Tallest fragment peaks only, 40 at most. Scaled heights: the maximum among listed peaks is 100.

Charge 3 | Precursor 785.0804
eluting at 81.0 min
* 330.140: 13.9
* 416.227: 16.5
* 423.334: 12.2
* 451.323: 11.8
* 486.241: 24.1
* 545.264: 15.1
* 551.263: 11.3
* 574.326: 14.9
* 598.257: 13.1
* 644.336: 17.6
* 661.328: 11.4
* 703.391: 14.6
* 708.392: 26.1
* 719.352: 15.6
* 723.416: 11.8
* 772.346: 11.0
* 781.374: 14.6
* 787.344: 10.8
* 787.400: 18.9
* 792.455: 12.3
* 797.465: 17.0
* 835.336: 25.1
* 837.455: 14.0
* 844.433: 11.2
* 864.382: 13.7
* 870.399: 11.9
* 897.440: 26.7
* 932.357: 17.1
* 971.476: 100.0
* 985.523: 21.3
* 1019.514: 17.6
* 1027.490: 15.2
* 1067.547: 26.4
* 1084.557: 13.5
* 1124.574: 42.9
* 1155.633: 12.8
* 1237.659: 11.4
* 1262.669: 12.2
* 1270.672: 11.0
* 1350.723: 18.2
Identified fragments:
416.227,y4
545.264,y5 +E
644.336,y6 +V
971.476,y9 +PTE
486.241,y9++
1084.557,y10 +I
985.523,b8
1155.633,b10 +VA
1067.547,y10-NH3
Proposed sequence: FVWPWVGLVANIPTEVEPSGR, 0.90
Formula: C112H165N27O29 | Theoretical neutral mass: 2352.2267 Da | Matched intensity: 34% | Backbone bonds with an ion: 7 of 20 | Order not fixed by the main ion series: F1-L8, V9-A10, P13-E15, P18-R21

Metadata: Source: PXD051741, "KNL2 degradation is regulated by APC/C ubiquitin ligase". Sample species: Arabidopsis thaliana. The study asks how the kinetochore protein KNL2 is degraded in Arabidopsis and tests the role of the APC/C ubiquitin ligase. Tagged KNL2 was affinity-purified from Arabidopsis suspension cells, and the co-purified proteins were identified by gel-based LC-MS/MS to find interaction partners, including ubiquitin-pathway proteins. Sample conditions: extract: IgG bead affinity purification, in-gel tryptic digest. The peptides come from proteins digested with trypsin. The instrument used was maXis.